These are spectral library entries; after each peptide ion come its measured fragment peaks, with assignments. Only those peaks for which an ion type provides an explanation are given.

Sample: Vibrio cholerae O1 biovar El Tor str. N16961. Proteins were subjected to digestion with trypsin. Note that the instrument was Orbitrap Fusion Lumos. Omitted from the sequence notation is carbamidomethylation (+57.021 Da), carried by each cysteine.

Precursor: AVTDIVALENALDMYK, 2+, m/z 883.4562
mz 129.10 intens 42 (y1-H2O)
mz 130.09 intens 29 (y1-NH3)
mz 136.08 intens 81 (imm(Y))
mz 143.12 intens 63 (a2)
mz 147.11 intens 37 (y1)
mz 171.11 intens 75 (b2)
mz 272.16 intens 21 (b3)
mz 310.18 intens 21 (y2)
mz 330.17 intens 43 (TDI internal)
mz 369.17 intens 18 (b4-H2O)
mz 387.19 intens 56 (b4)
mz 472.27 intens 27 (a5)
mz 482.26 intens 28 (b5-H2O)
mz 500.27 intens 49 (b5)
mz 556.24 intens 46 (y4)
mz 599.34 intens 19 (b6)
mz 854.41 intens 23 (y7)
mz 983.45 intens 49 (y8)
mz 1096.52 intens 37 (y9)
mz 1167.57 intens 100 (y10)
mz 1266.64 intens 61 (y11)
Estimated probability: 99%

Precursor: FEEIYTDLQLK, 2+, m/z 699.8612
mz 120.08 intens 86 (imm(F))
mz 129.10 intens 13 (y1-H2O)
mz 136.08 intens 28 (imm(Y))
mz 147.11 intens 12 (y1)
mz 201.12 intens 100 (DL-CO internal)
mz 215.14 intens 18 (EI-CO internal)
mz 229.12 intens 52 (DL internal)
mz 242.15 intens 10 (LQ internal)
mz 243.13 intens 19 (EI internal)
mz 249.12 intens 88 (a2)
mz 259.09 intens 11 (EE internal)
mz 265.12 intens 8 (YT internal)
mz 277.12 intens 98 (b2)
mz 357.18 intens 7 (DLQ internal)
mz 371.23 intens 10 (y3-NH3)
mz 380.14 intens 9 (YTD internal)
mz 388.26 intens 11 (y3)
mz 406.16 intens 51 (b3)
mz 458.22 intens 10 (TDLQ internal)
mz 501.34 intens 17 (y4)
mz 616.36 intens 16 (y5)
mz 717.42 intens 28 (y6)
mz 880.48 intens 72 (y7)
mz 993.56 intens 29 (y8)
mz 1104.59 intens 10 (y9-H2O)
mz 1122.60 intens 37 (y9)
Estimated probability: 99%

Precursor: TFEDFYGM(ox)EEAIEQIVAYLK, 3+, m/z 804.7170
mz 101.07 intens 22 (imm(Q))
mz 102.05 intens 20 (imm(E))
mz 120.08 intens 72 (imm(F))
mz 129.10 intens 33 (y1-H2O)
mz 130.09 intens 16 (y1-NH3)
mz 136.08 intens 100 (imm(Y))
mz 147.11 intens 37 (y1)
mz 221.13 intens 65 (a2)
mz 249.12 intens 32 (b2)
mz 260.20 intens 25 (y2)
mz 368.16 intens 19 (FYG internal)
mz 423.26 intens 24 (y3)
mz 494.30 intens 45 (y4)
mz 593.37 intens 32 (y5)
mz 706.45 intens 23 (y6)
mz 834.50 intens 19 (y7)
mz 963.56 intens 48 (y8)
mz 1076.62 intens 22 (y9)
mz 1147.67 intens 14 (y10)
Estimated probability: 99%